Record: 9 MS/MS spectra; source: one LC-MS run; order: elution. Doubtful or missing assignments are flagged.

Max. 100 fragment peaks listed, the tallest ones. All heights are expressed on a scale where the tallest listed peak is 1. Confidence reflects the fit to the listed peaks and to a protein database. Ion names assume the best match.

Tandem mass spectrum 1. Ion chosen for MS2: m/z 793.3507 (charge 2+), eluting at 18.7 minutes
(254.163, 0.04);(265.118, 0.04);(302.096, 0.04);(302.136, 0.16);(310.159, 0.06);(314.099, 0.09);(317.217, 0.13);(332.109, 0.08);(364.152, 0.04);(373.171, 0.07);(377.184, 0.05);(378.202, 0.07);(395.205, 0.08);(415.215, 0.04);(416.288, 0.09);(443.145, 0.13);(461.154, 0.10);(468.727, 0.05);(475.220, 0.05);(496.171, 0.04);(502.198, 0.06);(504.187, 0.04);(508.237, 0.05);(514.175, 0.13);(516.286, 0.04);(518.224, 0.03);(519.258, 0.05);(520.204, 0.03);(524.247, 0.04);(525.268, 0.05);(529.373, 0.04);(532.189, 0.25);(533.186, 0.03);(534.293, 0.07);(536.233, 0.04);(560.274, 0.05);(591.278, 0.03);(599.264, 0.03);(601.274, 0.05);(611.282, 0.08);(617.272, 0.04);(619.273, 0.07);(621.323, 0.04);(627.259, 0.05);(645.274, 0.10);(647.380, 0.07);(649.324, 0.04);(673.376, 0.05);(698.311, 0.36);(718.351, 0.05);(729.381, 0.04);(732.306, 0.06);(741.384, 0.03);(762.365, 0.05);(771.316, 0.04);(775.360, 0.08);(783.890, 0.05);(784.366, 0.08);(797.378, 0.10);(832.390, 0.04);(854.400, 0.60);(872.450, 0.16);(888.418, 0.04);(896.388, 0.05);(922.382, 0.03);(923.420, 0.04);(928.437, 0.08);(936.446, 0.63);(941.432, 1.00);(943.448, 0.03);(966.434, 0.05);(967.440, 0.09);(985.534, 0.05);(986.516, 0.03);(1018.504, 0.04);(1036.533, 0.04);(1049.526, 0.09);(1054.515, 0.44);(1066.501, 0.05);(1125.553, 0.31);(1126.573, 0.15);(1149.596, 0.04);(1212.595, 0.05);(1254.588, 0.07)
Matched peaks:
mz,ion
302.136,int TEA
314.099,b3-H2O
332.109,b3
395.205,y3
443.145,b4-H2O
461.154,b4
514.175,b5-H2O
524.247,y4
532.189,b5
611.282,y5
627.259,b6-H2O
645.274,b6
698.311,y6
732.306,b7
771.316,b8-H2O
797.378,y7
854.400,y8
923.420,y9-H2O
941.432,y9
1054.515,y10
1125.553,y11
1254.588,y12
Matches:
  N(+0.98)DTEALSGVSSEYGR, very high, 98%
Calculated monoisotopic mass: 1584.6904 Da | Error: -2.2 ppm | Bond coverage: 10 of 14 | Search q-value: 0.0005

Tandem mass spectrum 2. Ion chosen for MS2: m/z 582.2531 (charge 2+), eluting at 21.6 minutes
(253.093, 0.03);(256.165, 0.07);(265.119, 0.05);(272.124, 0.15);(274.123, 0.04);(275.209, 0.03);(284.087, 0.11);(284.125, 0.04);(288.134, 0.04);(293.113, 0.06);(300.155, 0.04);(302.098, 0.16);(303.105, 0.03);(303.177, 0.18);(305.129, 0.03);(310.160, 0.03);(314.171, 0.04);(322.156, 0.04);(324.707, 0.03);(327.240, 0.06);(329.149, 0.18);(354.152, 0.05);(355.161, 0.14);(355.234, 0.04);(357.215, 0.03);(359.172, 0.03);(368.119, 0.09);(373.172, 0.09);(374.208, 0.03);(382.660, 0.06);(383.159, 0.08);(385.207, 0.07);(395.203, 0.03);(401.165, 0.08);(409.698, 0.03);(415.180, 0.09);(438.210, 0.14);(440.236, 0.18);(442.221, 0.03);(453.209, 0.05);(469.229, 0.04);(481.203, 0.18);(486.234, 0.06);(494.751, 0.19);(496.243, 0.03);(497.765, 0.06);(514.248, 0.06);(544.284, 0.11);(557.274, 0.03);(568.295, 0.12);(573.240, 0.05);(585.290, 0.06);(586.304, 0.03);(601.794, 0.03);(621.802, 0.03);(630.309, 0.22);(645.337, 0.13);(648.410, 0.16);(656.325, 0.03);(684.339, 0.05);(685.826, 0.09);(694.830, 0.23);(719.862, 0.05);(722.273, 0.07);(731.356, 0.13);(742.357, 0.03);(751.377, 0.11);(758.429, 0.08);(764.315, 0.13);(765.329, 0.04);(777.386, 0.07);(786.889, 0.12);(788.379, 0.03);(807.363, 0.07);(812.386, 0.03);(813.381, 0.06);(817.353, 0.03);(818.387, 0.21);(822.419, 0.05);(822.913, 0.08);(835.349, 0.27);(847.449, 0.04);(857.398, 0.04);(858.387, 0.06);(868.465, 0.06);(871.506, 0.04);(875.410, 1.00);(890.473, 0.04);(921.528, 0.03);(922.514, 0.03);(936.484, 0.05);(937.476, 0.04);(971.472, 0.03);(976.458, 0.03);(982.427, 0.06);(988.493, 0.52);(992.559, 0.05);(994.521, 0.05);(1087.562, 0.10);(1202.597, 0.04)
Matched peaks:
mz,ion
253.093,b2
329.149,y2
354.152,b6 2+
368.119,b3
382.660,b7 2+
453.209,a4
481.203,b4
764.315,b7
807.363,a8
835.349,b8
982.427,b9
Matches:
  HDDIPEGAFY, moderate, 80%

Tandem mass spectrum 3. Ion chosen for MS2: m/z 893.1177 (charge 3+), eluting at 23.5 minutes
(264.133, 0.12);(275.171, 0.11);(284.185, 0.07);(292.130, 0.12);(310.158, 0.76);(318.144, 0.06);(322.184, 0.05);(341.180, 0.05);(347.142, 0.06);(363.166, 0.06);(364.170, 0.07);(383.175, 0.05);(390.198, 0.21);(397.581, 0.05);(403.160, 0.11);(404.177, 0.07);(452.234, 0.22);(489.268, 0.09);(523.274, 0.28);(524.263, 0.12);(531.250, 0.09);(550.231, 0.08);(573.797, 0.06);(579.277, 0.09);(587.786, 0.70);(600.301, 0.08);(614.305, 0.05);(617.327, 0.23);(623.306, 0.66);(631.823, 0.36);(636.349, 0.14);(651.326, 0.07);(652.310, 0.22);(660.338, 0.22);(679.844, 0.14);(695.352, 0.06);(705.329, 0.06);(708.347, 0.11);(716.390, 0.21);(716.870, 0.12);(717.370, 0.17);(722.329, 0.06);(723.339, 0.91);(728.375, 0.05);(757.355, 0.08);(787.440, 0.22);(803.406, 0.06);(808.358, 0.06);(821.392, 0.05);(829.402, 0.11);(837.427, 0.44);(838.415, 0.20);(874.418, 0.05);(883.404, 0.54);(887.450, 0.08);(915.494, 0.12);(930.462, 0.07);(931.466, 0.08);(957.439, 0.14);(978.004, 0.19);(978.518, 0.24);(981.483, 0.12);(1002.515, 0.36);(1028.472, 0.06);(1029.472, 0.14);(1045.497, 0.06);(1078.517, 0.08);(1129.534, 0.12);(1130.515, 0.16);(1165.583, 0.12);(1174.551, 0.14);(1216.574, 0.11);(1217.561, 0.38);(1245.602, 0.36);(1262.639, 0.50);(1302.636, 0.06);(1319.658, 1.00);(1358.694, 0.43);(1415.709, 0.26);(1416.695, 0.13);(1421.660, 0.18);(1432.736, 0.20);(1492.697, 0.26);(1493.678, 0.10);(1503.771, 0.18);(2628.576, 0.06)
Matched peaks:
mz,ion
275.171,y3
318.144,b6-NH3 2+
322.184,b3
390.198,y4
452.234,int PK(+226.08)
489.268,y5
579.277,b9-NH3 2+
587.786,b9 2+
600.301,y6-NH3
614.305,b10-H2O 2+
617.327,y6
623.306,b10 2+
631.823,y12 2+
636.349,int PK(+226.08)AI
651.326,y13-H2O 2+
652.310,b6
660.338,y13 2+
679.844,b11 2+
705.329,b7-H2O
708.347,b12 2+
716.390,y7
716.870,y14 2+
717.370,y14 2+ isotope
723.339,b7
787.440,y8
829.402,b14-H2O 2+
838.415,b14 2+
887.450,parent-NH3 3+
915.494,y9
978.004,y17 2+
981.483,b17 2+
1002.515,y10
1165.583,y11
1174.551,b9
1245.602,b10
1262.639,y12
1302.636,y13-NH3
1319.658,y13
1358.694,b11
1415.709,b12
1432.736,y14
1503.771,y15
Matches:
  AIHSDQAPK(+226.08)AIGPYSQAVQVDAGK, high, 90%
Calculated monoisotopic mass: 2676.3330 Da | Error: -0.6 ppm | Bond coverage: 16 of 23 | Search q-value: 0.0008

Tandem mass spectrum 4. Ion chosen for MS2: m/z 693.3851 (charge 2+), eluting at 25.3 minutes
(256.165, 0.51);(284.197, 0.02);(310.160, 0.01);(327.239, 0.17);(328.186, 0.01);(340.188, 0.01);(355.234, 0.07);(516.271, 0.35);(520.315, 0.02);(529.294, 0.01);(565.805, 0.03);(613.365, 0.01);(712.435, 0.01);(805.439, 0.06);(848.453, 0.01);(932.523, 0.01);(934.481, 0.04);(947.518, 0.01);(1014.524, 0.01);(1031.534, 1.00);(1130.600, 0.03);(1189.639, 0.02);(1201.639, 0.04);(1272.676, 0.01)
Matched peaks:
mz,ion
256.165,b3
327.239,a4
340.188,int PEI
355.234,b4
516.271,y6 2+
529.294,y2
565.805,y7 2+
805.439,y4
934.481,y5
1031.534,y6
1130.600,y7
1201.639,y8
1272.676,y9
Matches:
  IAAVPEIYK(+226.08)R, high, 90%
Calculated monoisotopic mass: 1384.7537 Da | Error: +1.4 ppm | Bond coverage: 7 of 9 | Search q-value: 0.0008

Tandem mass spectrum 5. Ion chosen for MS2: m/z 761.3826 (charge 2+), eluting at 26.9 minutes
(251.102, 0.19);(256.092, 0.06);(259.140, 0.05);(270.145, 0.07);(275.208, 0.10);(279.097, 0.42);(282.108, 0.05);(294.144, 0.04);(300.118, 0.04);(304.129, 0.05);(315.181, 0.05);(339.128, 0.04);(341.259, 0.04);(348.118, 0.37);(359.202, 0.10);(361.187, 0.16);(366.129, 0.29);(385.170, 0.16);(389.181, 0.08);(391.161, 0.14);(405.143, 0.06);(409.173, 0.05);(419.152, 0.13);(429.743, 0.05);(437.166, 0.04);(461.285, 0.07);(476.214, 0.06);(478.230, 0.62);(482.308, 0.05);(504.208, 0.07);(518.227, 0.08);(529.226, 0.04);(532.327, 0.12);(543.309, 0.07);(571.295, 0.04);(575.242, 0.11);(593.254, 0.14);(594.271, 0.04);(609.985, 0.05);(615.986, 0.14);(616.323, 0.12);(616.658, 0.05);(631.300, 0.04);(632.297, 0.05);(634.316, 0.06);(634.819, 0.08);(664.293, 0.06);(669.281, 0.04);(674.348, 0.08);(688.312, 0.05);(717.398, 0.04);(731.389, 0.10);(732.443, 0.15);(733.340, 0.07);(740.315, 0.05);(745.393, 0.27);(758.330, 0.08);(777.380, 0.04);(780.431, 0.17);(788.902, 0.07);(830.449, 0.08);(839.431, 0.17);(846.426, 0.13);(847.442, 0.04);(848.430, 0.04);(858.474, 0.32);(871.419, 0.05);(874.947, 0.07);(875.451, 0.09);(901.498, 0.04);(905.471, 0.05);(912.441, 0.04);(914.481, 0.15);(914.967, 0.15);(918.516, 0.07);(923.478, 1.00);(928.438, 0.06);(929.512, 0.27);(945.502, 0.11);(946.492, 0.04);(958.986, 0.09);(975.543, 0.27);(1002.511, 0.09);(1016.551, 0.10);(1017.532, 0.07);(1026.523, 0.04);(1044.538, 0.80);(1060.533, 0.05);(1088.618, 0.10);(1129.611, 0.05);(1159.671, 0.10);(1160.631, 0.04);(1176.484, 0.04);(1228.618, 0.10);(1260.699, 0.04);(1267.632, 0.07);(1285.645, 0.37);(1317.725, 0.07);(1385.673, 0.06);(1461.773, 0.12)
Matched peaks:
mz,ion
282.108,int DPS-H2O
294.144,y3
300.118,int DPS
341.259,b3
389.181,int PSGF
405.143,int SDMA
429.743,b8 2+
478.230,y5
543.309,b5
571.295,b11 2+
575.242,y6-H2O
593.254,y6
634.316,b13-H2O 2+
634.819,b13-NH3 2+
664.293,y7
674.348,b6
717.398,a7
745.393,b7
777.380,y8
848.430,y9
858.474,b8
929.512,b9
1026.523,b10-H2O
1044.538,b10
1228.618,b12
1267.632,b13-H2O
1285.645,b13
Matches:
  KVLSDMAIADPSGFA, very high, 99%
Calculated monoisotopic mass: 1520.7545 Da | Error: -2.5 ppm | Bond coverage: 10 of 14 | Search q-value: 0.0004

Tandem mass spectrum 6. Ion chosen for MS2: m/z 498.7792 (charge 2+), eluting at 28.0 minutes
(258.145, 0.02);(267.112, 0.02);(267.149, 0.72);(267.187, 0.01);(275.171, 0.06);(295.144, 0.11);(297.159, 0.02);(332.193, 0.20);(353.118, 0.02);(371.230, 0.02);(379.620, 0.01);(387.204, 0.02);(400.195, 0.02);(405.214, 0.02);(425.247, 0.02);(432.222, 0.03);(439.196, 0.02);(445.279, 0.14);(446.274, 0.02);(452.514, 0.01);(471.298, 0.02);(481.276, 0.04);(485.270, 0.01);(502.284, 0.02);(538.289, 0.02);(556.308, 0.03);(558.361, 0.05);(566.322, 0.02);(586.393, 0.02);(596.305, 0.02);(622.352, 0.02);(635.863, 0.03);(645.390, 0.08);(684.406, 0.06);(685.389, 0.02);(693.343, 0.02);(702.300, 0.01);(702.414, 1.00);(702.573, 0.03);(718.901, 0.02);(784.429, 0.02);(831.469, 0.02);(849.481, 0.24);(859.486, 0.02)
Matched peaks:
mz,ion
258.145,y3-NH3
267.149,a2
275.171,y3
295.144,b2
332.193,y4
371.230,int GSLL
405.214,int FGSL
425.247,y9 2+
439.196,b4
445.279,y5
558.361,y6
645.390,y7
684.406,y8-H2O
685.389,y8-NH3
702.414,y8
831.469,y9-H2O
849.481,y9
Matches:
  FFGSLLGAGK, very high, 99%
Calculated monoisotopic mass: 995.5440 Da | Error: -0.2 ppm | Bond coverage: 7 of 9 | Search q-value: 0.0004

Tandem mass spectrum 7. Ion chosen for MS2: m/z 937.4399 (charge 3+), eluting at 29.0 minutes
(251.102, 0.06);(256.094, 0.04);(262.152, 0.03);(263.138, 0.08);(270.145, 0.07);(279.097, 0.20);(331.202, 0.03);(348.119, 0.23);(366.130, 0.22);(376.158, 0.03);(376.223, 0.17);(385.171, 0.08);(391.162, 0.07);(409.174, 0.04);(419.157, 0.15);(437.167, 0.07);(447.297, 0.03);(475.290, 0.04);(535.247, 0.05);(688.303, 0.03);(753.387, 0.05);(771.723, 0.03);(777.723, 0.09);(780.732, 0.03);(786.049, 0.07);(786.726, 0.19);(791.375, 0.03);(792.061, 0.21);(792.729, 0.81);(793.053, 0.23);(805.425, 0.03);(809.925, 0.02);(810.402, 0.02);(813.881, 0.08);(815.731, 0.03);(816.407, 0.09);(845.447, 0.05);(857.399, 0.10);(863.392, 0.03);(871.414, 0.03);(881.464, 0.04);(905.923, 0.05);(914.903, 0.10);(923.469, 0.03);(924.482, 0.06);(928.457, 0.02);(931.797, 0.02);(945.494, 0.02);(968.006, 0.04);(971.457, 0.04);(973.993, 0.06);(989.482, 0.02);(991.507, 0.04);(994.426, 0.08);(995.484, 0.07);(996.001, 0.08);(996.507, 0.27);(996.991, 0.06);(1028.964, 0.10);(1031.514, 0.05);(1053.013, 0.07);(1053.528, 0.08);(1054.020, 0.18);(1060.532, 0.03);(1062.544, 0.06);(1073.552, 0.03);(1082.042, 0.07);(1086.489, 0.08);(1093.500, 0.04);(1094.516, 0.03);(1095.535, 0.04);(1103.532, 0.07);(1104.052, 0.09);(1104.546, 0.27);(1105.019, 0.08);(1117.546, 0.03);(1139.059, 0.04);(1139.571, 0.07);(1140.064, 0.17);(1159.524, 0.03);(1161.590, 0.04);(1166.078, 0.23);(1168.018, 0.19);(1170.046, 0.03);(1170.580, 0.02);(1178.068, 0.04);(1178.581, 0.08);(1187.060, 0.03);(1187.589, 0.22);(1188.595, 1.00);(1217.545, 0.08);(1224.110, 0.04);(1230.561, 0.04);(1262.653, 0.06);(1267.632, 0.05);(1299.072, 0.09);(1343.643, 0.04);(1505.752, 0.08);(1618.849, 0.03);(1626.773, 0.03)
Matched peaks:
mz,ion
262.152,y2
376.223,b3
447.297,a4
475.290,b4
535.247,y5
753.387,b6
813.881,y15 2+
857.399,y16 2+
863.392,y8
905.923,y17-H2O 2+
914.903,y17 2+
971.457,y18 2+
994.426,y9
1028.964,y19 2+
1086.489,y20 2+
1093.500,y10
1168.018,y21 2+
1217.545,y22 2+
1230.561,y11
1299.072,y23 2+
1343.643,y12
1626.773,y15
Matches:
  LVYVYDDLDSPADLHVMNVDGSESR isolated at M+1, low, 50%
  IVYVYDDLDSPADLHVMNVDGSESR isolated at M+1, low, 50%
The I/L forms fit the peaks equally well.

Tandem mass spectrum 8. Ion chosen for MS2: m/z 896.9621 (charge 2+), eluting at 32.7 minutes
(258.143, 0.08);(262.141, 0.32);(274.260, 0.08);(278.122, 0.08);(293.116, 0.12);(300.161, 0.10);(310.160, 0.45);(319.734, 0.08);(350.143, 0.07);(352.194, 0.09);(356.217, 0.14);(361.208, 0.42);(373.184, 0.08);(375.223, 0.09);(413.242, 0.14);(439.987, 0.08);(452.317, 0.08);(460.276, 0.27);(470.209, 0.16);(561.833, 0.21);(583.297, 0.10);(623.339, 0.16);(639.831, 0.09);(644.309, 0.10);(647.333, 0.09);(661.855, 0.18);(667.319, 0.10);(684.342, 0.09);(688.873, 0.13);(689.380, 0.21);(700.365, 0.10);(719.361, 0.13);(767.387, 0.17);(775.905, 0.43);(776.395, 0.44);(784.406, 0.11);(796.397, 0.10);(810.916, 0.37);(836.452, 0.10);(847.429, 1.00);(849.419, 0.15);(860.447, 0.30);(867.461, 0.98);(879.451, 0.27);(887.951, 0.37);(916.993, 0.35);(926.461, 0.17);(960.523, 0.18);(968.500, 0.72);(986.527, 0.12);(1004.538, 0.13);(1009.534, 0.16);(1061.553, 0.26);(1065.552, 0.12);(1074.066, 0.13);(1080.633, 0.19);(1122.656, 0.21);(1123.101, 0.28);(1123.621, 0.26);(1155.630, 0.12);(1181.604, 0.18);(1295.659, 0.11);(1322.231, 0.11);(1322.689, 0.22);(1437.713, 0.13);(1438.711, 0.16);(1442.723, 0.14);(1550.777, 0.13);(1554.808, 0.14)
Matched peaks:
mz,ion
262.141,y2
356.217,b3
361.208,y3
460.276,y4
623.339,y5
661.855,y9 2+
667.319,b9 2+
684.342,int LDK(+226.08)T
719.361,y10 2+
767.387,y11-NH3 2+
775.905,y11 2+
867.461,y7
887.951,parent-H2O 2+
926.461,b6
968.500,y8
1322.689,y9
1437.713,y10
1438.711,y10 isotope
1550.777,y11
Matches:
  LELDK(+226.08)TPFYVVDK, high, 90%
Calculated monoisotopic mass: 1791.9117 Da | Error: -1.1 ppm | Bond coverage: 9 of 12 | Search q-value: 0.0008

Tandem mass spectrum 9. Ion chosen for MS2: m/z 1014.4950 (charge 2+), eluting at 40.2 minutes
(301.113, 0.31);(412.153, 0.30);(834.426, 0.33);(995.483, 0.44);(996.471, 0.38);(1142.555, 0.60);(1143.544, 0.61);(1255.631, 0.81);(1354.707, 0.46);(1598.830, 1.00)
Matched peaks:
mz,ion
301.113,b4
412.153,b5-NH3
995.483,y9
1142.555,y10
1255.631,y11
1354.707,y12
1598.830,y14
Matches:
  AGGDQPFVLFDEAGTFLSR isolated at M+1, high, 85%
Calculated monoisotopic mass: 2025.9796 Da | Bond coverage: 6 of 18 | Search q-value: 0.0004

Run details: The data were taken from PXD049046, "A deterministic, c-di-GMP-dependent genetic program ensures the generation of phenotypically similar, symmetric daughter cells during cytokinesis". The biological source of the sample is Myxococcus xanthus. Experimental condition: material: cells; treatment: biotin 100 µM and cephalexin 35 µg/ml; time: 4 h; medium: 1% CTT liquid medium; extract: streptavidin enrichment of biotinylated proteins, on-bead tryptic digest. Protease used: trypsin. Spectra from Orbitrap Exploris 480, fragmentation method HCD.